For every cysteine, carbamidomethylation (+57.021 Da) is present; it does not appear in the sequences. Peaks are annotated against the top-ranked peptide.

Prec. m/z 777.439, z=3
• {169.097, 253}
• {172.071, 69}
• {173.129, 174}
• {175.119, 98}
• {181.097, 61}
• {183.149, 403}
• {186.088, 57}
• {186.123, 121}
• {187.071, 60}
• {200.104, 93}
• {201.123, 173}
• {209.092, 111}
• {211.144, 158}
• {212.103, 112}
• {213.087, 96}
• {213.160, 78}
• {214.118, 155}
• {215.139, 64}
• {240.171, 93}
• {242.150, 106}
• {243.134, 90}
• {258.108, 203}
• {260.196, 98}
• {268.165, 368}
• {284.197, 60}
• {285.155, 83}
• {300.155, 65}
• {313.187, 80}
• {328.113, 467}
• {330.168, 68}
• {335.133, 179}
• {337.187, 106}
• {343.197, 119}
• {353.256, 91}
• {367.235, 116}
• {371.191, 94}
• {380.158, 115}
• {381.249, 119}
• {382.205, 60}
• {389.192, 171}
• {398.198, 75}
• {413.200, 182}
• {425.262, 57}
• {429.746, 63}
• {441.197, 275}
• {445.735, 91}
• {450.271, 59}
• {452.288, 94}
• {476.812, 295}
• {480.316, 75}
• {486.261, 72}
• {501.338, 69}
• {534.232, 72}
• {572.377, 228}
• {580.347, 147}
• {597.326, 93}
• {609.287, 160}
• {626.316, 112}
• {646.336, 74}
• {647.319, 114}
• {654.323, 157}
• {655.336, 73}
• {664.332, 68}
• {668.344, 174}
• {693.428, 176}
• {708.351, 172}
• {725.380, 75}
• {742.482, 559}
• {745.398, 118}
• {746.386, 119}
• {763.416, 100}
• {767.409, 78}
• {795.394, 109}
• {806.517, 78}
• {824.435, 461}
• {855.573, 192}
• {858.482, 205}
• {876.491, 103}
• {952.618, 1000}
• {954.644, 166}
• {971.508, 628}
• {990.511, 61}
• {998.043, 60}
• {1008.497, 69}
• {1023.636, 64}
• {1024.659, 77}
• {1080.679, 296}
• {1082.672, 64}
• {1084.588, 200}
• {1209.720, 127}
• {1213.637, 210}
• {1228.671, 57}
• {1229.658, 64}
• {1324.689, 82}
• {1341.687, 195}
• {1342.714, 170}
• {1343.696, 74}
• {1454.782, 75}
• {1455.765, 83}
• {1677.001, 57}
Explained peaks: 186.123 a3+ | 214.118 b3+ | 242.150 internal GIA | 258.108 internal EGA | 260.196 y2+ | 268.165 internal PAV | 284.197 internal LGI | 300.155 internal LEG | 313.187 internal IAQ | 328.113 internal PDD | 330.168 internal SLE | 371.191 internal LEGA | 381.249 internal IPAV | 441.197 internal PDDI | 452.288 internal PLGIA | 476.812 y9++ | 501.338 y4+ | 572.377 y5+ | 580.347 internal PLGIAQ | 597.326 internal PAVSLE | 609.287 internal PDDIPA | 742.482 y7+ | 855.573 y8+ | 952.618 y9+ | 1008.497 b11+ | 1080.679 y11+ | 1209.720 y12+ | 1677.001 y17+
Sequence: GGVPDDIPAVSLEGAPLGIAQLLK [almost certain, 99%]
Monoisotopic mass: 2329.2893 Da
Matched intensity: 39%
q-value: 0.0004
Taxon: Cupriavidus metallidurans

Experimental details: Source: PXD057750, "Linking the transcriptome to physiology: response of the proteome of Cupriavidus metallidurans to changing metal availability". Sample origin: Cupriavidus metallidurans CH34. Recorded for this sample: medium: Tris-buffered mineral salt medium with sodium gluconate. The enzyme used for digestion was trypsin. For these measurements the instrument was Orbitrap Exploris 480 and fragmentation was done by HCD.